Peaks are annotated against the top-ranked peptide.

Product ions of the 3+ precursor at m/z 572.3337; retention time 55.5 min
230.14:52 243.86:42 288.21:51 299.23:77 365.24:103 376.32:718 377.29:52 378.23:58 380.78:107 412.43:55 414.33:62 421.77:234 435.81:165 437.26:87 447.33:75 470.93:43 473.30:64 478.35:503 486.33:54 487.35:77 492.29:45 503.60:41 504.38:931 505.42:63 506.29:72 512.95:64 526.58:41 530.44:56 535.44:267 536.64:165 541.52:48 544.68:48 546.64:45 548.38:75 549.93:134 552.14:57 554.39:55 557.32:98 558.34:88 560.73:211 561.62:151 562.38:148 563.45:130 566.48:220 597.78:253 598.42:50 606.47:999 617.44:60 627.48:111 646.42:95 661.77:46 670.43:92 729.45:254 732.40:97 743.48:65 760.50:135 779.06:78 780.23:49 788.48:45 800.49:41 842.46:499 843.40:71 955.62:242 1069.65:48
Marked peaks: y1 = 376.32; y2 = 504.38; y3^2 = 288.21; y4 = 646.42; y5 = 760.50; y5^2 = 380.78; y6^2 = 437.26; b4 = 729.45; b4^2 = 365.24; b5 = 842.46; b5^2 = 421.77; b6 = 955.62; b6^2 = 478.35; b7 = 1069.65; b7^2 = 535.44; b9^2 = 606.47; y2-17 = 487.35; y3-18 = 557.32; y5-17 = 743.48; b10^2 or y10-18^2 = 670.43; precursor-18^3 = 566.48; y1 iso1 = 377.29; y2 iso1 = 505.42; b5 iso1 = 843.40
Top hit: [+229.1629]-QQNEILNAAQK[+229.1629]
Probability correct: 99%
Modifications: a TMT 6/10/11-plex tag on the N-terminus and a TMT 6/10/11-plex tag on K11 | Calculated monoisotopic mass: 1713.9779 Da | Mass error: +0.8 ppm | Explained intensity: 65% | Backbone bonds with an ion: 7 of 10 | Protein: Centrosomal protein of 290 kDa (CEP290, O15078) | Neutral mass: 1713.979 Da | Order taken from the database: Q1-E4

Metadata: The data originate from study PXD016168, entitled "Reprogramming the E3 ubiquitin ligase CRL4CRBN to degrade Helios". This sample is of Homo sapiens origin. Sample conditions: run type: fraction series; strain: Jurkat; material: cells; health: T-cell acute lymphoblastic leukemia cell line; time: 4 hours; tmt channels: vehicle (DMSO) x3, ALV1 1 µM, ALV2 1 µM; fraction: 8. The digestion used trypsin. Note that the data were acquired on Orbitrap Fusion Lumos with CID fragmentation. Low-resolution MS/MS; allow 0.5 m/z on fragment masses.